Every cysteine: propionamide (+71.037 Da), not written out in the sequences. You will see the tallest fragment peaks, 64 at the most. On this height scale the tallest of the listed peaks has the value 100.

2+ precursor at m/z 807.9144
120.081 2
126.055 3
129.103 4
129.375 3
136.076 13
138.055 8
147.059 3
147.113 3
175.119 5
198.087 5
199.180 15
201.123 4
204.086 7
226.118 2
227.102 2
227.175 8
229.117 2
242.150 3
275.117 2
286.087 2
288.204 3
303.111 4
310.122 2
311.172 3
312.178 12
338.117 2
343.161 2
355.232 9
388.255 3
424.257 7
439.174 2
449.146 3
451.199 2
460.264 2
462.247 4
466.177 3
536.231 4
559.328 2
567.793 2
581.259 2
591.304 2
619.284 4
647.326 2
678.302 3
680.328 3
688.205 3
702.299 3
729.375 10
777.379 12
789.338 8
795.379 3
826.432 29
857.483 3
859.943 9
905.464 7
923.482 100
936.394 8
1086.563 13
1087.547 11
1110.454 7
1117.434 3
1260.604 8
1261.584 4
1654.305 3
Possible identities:
1) LLQCYPPPEDAAVK 0.99
Elemental formula: C73H115N17O22S
Theoretical neutral mass: 1613.8123 Da
Precursor mass error: +1.2 ppm
Explained intensity: 58%
Protein match: AP-2 complex subunit alpha-1 (AP2A1, O95782)
Position in protein: 264-277
Taxon: Homo sapiens
Measured neutral mass: 1613.814 Da
Residues whose order the peaks leave open: P8-D10, A11-V13
Annotated peaks: 923.482 [y9]; 826.432 [y8]; 199.180 [a2]; 1086.563 [y10]; 136.076 [immonium Y]; 729.375 [y7]; 355.232 [b3]; 1260.604 [y11]; 227.175 [b2]; 905.464 [y9-H2O]; 303.111 [int(QC)]; 129.103 [y1-H2O]; 462.247 [y9²⁺]; 147.113 [y1]; 466.177 [int(QCY)]; 388.255 [y4]; 242.150 [int(LQ)]; 338.117 [int(CY)]; 310.122 [int(CY-CO)]; 275.117 [int(QC-CO)]; 227.102 [int(PE)]; 581.259 [int(PPEDAA)]

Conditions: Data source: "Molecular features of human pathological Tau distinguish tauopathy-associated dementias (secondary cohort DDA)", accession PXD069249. The sample under study is from Homo sapiens. Sample conditions: material: brain tissue, Brodmann area 39; extract: sarkosyl-insoluble fraction; clinical group: progressive supranuclear palsy. Digest: trypsin. Fragmentation was carried out by HCD, with Q Exactive HF as the instrument.